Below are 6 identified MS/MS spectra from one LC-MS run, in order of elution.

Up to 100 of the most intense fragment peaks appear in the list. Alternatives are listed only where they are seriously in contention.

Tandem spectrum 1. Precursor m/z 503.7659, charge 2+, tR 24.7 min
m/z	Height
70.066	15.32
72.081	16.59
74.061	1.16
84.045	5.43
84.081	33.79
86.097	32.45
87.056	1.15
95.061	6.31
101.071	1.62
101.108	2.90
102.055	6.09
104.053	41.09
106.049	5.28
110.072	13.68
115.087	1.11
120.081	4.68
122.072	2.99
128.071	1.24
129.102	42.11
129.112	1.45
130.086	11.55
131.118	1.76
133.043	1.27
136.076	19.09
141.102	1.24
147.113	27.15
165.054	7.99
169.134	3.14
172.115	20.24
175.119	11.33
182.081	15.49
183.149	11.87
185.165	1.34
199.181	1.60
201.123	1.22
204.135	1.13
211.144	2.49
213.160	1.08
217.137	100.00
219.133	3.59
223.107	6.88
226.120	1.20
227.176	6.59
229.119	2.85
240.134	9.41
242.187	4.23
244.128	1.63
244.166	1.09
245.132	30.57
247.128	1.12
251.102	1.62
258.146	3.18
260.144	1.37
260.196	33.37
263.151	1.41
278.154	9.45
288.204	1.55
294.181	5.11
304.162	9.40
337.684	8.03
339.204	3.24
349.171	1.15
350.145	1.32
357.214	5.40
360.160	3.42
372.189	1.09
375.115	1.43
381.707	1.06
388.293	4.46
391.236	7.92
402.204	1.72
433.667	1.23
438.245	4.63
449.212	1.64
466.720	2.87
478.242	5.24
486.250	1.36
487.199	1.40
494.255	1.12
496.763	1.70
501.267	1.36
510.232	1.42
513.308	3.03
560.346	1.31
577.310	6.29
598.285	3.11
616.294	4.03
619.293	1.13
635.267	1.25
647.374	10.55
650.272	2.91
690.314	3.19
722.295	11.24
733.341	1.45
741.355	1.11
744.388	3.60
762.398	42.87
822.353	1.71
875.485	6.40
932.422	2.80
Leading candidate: MIDSGDKLK
Conf.: confident, 99%
Explained intensity: 57%
Cleavages seen: 7 of 8
Residues whose order the peaks leave open: G5-D6
Fragment matches:
mz,ion
84.081,Imm-K-NH3
86.097,Imm-L/I
101.108,Imm-K
104.053,Imm-M
129.102,y1-H2O
130.086,y1-NH3
147.113,y1
201.123,int(ID-CO)
217.137,a2
229.119,int(ID)
242.187,y2-H2O
244.128,int(DK)
245.132,b2
260.196,y2
357.214,int(DKL)
360.160,b3
375.115,int(DSGD)
381.707,y7²⁺
388.293,y3
438.245,y8²⁺
560.346,y5
647.374,y6
744.388,y7-H2O
762.398,y7
875.485,y8

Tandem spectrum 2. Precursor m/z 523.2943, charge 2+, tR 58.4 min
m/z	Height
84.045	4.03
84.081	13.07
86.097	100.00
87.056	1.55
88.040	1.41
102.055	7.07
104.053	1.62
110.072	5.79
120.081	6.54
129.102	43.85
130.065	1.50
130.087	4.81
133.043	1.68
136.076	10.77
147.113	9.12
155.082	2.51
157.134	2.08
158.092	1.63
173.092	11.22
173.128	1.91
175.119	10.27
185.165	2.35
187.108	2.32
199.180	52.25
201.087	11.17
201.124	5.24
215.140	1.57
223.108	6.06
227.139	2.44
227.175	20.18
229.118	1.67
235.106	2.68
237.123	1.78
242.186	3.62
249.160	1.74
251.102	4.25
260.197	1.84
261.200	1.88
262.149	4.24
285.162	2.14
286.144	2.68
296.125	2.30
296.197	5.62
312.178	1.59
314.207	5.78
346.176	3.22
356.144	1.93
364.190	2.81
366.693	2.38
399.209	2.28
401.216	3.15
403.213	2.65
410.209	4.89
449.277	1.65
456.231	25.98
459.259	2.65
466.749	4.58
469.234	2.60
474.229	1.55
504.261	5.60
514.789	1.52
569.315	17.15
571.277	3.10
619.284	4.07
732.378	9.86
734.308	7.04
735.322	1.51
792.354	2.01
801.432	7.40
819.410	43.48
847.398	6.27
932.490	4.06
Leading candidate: ILSYIGSHR
Conf.: confident, 99%
Explained intensity: 62%
Cleavages seen: 8 of 8
Residues whose order the peaks leave open: none
Fragment matches:
mz,ion
86.097,Imm-L/I
110.072,Imm-H
136.076,Imm-Y
158.092,y1-NH3
173.128,int(LS-CO)
175.119,y1
199.180,a2
201.124,int(LS)
223.108,int(SY-CO)
227.175,b2
251.102,int(SY)
285.162,y5²⁺
296.197,b3-H2O
312.178,y2
314.207,b3
366.693,y6²⁺
399.209,y3
410.209,y7²⁺
456.231,y4
459.259,b4-H2O
466.749,y8²⁺
569.315,y5
732.378,y6
819.410,y7
932.490,y8

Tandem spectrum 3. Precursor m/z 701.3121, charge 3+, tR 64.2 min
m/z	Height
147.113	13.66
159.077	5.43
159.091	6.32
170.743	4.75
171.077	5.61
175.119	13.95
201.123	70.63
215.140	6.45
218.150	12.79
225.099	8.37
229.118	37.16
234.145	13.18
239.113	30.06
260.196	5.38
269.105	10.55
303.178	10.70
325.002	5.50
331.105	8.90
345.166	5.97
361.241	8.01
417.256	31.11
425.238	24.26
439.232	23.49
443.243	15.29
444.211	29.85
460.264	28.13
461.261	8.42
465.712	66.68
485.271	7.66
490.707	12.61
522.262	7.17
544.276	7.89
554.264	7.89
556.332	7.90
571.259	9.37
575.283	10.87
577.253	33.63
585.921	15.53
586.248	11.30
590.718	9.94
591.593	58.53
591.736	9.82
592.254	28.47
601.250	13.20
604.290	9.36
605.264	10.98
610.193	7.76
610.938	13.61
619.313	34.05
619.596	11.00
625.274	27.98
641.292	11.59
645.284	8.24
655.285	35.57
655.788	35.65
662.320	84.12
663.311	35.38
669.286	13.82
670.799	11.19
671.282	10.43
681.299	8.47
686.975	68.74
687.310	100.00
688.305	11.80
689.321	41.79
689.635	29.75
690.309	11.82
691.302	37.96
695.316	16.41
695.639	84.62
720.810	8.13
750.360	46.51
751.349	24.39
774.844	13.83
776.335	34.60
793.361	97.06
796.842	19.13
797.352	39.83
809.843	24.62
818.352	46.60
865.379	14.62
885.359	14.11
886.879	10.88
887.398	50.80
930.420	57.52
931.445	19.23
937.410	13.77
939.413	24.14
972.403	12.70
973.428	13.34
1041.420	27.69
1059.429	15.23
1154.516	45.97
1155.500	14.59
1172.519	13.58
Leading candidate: DLTHSDSESSLHMSDR(cit)QR
Conf.: probable, 85%
Other possibilities: DLTHSDSESSLHMSDRQ(deam)R, unlikely, 10%
Explained intensity: 52%
Cleavages seen: 15 of 17
Residues whose order the peaks leave open: D1-L2, S7-E8
Fragment matches (first sequence):
mz,ion
175.119,y1
201.123,a2
215.140,int(LT)
225.099,int(HS)
229.118,b2
239.113,int(TH)
269.105,int(HM)
303.178,y2
439.232,int(LTHS)
443.243,y3-NH3
460.264,y3
465.712,y7²⁺
522.262,y8²⁺
554.264,b5
575.283,y4
591.593,y15³⁺
625.274,y16³⁺
641.292,a6
645.284,y5-NH3
655.285,b12²⁺
655.788,b12²⁺+i
662.320,y5
669.286,b6
695.316,precursor-H2O³⁺
695.639,precursor-NH3³⁺
720.810,b13²⁺
774.844,y13²⁺
776.335,y6-NH3
793.361,y6
809.843,y14-NH3²⁺
818.352,y14²⁺
885.359,b8
886.879,y15²⁺
930.420,y7
937.410,y16²⁺
972.403,b9
1041.420,b10-H2O
1059.429,b10
1154.516,b11-H2O
1172.519,b11

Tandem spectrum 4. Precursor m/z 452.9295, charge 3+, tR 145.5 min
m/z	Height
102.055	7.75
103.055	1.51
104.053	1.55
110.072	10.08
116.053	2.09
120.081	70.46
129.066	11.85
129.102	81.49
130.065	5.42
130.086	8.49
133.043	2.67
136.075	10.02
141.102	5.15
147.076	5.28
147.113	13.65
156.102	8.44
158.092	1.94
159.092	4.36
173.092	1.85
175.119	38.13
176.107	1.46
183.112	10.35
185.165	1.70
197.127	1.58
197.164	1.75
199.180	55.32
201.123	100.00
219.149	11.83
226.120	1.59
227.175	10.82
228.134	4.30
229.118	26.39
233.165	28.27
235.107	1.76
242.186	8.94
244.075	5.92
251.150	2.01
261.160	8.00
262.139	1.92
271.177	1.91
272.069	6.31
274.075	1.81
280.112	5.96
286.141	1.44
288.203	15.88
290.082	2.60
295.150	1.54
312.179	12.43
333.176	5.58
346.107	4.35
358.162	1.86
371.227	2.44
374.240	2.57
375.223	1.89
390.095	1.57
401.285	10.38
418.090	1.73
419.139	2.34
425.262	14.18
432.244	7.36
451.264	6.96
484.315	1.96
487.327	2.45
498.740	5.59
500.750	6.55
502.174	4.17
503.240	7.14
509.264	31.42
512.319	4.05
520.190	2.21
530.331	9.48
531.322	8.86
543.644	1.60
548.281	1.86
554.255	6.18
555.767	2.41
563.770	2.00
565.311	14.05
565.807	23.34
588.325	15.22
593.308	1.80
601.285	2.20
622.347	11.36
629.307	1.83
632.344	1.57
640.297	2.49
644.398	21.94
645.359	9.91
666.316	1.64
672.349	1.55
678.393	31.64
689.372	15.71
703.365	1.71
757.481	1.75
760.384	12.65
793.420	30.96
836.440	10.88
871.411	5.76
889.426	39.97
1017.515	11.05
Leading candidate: LLLKEDDELIR
Conf.: confident, 99%
Explained intensity: 30%
Cleavages seen: 10 of 10
Residues whose order the peaks leave open: none
Fragment matches:
mz,ion
102.055,Imm-E
158.092,y1-NH3
175.119,y1
199.180,a2
227.175,b2
271.177,y2-NH3
288.203,y2
358.162,int(DEL)
371.227,int(LKE)
401.285,y3
484.315,int(LLKE)
500.750,y8-NH3²⁺
509.264,y8²⁺
512.319,y4-H2O
530.331,y4
565.807,y9²⁺
622.347,y10²⁺
645.359,y5
760.384,y6
871.411,y7-H2O
889.426,y7
1017.515,y8

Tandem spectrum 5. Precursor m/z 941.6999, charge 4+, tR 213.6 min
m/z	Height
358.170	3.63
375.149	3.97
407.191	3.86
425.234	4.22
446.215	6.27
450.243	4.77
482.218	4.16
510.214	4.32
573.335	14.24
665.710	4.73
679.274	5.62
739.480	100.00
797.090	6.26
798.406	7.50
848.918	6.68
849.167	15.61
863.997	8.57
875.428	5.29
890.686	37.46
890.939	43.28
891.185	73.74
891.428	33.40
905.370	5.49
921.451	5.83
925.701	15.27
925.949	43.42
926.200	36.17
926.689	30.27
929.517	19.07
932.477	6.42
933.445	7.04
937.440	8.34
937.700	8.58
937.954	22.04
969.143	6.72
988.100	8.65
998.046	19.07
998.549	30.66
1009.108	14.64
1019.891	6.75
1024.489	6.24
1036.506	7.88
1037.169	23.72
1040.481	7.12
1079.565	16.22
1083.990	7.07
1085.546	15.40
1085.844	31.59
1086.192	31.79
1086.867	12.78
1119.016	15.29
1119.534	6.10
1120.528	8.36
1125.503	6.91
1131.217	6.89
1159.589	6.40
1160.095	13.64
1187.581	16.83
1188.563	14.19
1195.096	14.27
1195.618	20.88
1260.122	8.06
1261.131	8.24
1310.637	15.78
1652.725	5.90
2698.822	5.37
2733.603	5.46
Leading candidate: GM(ox)PAHFSDSAQTEAC(cam)YHMLSRPQPPPDPLLLQR
Conf.: probable, 90%
Explained intensity: 60%
Cleavages seen: 13 of 32
Residues whose order the peaks leave open: G1-M2, P3-A4, S7-D8, S9-E13, L19-Q23, P24-D27, P28-R33
Fragment matches:
mz,ion
407.191,int(PPPD)
446.215,b5-CH4SO
482.218,a5
510.214,b5
573.335,y10²⁺
665.710,y17³⁺
679.274,b13-H2O²⁺
739.480,y6
797.090,y20³⁺
863.997,y15²⁺
890.686,y31⁴⁺
890.939,y31⁴⁺+i
891.185,y31⁴⁺+2i
891.428,y31⁴⁺+3i
925.701,precursor-CH4SO⁴⁺
925.949,precursor-CH4SO⁴⁺+i
926.200,precursor-CH4SO⁴⁺+2i
929.517,y16²⁺
937.440,precursor-NH3⁴⁺
969.143,y25³⁺
998.046,y17²⁺
998.549,y17²⁺+i
1009.108,b27³⁺
1036.506,y27³⁺
1079.565,y18²⁺
1085.546,y28³⁺
1131.217,y29³⁺
1159.589,y19²⁺
1160.095,y19²⁺+i
1195.096,y20²⁺

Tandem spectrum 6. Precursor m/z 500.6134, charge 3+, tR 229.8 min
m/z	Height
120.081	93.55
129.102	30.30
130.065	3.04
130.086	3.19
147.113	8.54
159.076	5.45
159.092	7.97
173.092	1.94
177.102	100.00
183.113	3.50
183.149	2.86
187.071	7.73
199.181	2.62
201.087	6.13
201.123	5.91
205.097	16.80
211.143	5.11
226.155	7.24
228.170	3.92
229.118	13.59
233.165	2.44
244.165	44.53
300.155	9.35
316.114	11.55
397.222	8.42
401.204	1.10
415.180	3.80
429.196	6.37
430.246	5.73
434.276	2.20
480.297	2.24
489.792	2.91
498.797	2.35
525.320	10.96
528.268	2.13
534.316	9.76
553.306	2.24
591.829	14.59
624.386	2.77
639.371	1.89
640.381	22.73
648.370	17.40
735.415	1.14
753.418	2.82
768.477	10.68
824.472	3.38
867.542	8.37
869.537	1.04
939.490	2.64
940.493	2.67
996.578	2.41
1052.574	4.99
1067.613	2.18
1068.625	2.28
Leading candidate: GFLDAEVKPLWPK
Conf.: confident, 99%
Explained intensity: 94%
Cleavages seen: 10 of 12
Residues whose order the peaks leave open: G1-F2, P9-L10
Fragment matches:
mz,ion
120.081,Imm-F
129.102,y1-H2O
130.086,y1-NH3
147.113,y1
159.076,int(DA-CO)
159.092,Imm-W
173.092,int(AE-CO)
177.102,a2
183.149,int(PL-CO)
187.071,int(DA)
201.087,int(AE)
201.123,int(LD-CO)
205.097,b2
211.143,int(PL)
226.155,y2-H2O
228.170,int(VK)
229.118,int(LD)
244.165,y2
300.155,int(LDA)
316.114,int(DAE)
397.222,int(PLW)
415.180,int(DAEV)
429.196,int(LDAE)
430.246,y3
434.276,y7²⁺
489.792,y8-H2O²⁺
498.797,y8²⁺
525.320,y4-H2O
534.316,y9²⁺
591.829,y10²⁺
639.371,y11-H2O²⁺
640.381,y5
648.370,y11²⁺
768.477,y6
867.542,y7
939.490,b9-H2O
940.493,b9-H2O+i
996.578,y8
1052.574,b10-H2O

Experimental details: The biological material was derived from Homo sapiens. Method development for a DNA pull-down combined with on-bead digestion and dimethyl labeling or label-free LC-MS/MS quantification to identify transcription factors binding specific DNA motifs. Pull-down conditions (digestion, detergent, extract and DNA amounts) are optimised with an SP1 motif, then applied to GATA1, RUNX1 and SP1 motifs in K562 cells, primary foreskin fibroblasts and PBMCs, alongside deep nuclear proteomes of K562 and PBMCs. Sample details: material: peripheral blood mononuclear cell nuclear extract; treatment: none (nuclear proteome); extract: nuclear extract, FASP digest; method: label-free, SAX fractionation; fraction: SAX pH 8. Digestion was done with trypsin. Fragmentation used: HCD.